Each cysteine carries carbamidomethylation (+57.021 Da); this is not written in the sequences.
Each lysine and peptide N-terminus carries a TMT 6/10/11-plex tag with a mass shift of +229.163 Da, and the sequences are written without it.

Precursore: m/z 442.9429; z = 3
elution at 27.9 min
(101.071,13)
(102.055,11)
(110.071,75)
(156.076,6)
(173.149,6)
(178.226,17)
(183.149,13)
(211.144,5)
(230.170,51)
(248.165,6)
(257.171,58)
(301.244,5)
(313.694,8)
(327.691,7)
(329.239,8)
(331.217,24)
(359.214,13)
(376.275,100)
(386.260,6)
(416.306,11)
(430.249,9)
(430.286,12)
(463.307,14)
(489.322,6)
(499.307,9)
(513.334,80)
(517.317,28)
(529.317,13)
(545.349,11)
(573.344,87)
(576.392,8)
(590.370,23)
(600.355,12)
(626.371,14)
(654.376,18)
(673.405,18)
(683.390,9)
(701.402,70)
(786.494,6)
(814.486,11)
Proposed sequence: EAVATLHK - 75%
Fragment matches:
(101.071,13) "?"
(102.055,11) "imm(E)"
(110.071,75) "imm(H)"
(156.076,6) "?"
(173.149,6) "?"
(178.226,17) "?"
(183.149,13) "?"
(211.144,5) "?"
(230.170,51) "intact tag"
(248.165,6) "?"
(257.171,58) "y2^2"
(301.244,5) "?"
(313.694,8) "?"
(327.691,7) "?"
(329.239,8) "?"
(331.217,24) "a1"
(359.214,13) "b1"
(376.275,100) "y1"
(386.260,6) "?"
(416.306,11) "?"
(430.249,9) "b2"
(430.286,12) "?"
(463.307,14) "?"
(489.322,6) "?"
(499.307,9) "?"
(513.334,80) "y2"
(517.317,28) "?"
(529.317,13) "b3"
(545.349,11) "?"
(573.344,87) "?"
(576.392,8) "?"
(590.370,23) "?"
(600.355,12) "b4"
(626.371,14) "?"
(654.376,18) "?"
(673.405,18) "a5"
(683.390,9) "b5-H2O"
(701.402,70) "b5"
(786.494,6) "a6"
(814.486,11) "b6"

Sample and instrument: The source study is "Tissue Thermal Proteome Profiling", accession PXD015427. In terms of species, the sample is from Rattus norvegicus. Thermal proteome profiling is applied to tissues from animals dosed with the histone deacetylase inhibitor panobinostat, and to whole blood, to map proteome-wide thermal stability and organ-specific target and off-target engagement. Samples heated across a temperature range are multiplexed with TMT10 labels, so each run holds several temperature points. Proteins were proteolysed with trypsin. Spectra from Q Exactive, fragmentation method HCD.